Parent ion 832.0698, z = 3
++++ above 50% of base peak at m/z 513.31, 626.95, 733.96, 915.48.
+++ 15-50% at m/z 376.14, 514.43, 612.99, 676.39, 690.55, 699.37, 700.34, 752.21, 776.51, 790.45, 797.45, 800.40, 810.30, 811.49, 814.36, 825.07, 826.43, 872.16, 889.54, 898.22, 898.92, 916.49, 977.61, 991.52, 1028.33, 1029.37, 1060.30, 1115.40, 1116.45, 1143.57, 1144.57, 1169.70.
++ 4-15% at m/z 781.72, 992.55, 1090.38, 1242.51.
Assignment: [TMT6plex]-SC[Carbamidomethyl]C[Carbamidomethyl]DYSLHVDISEWHK[TMT6plex] 0.99
Molecular formula: C103[13C]8H166N26[15N]2O33S2 | Calculated monoisotopic mass: 2493.1823 Da | Mass error: +2.1 ppm | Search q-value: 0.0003 | Measured neutral mass: 2493.188 Da
Annotated peaks: {"b10++": 733.96, "b8++": 626.95, "y2": 513.31, "y5": 915.48, "b15++": 1060.30, "y1": 376.14, "b14++": 991.52, "b11++ or y11++": 790.45, "b13-H2O++": 889.54, "y7": 1143.57, "b9++": 676.39, "y3": 699.37, "b7": 1115.40, "y5 isotope": 916.49, "b4": 752.21, "y8-H2O++": 612.99, "y2 isotope": 514.43, "y12++": 872.16, "y9++": 690.55, "y7 isotope": 1144.57, "b12-H2O++": 825.07, "p-H2O+++": 826.43, "y8": 1242.51}

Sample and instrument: Material from Homo sapiens was analysed. Protein cleavage by trypsin. Recorded with CID fragmentation (instrument: Orbitrap Fusion). Fragment tolerance: 0.5 m/z.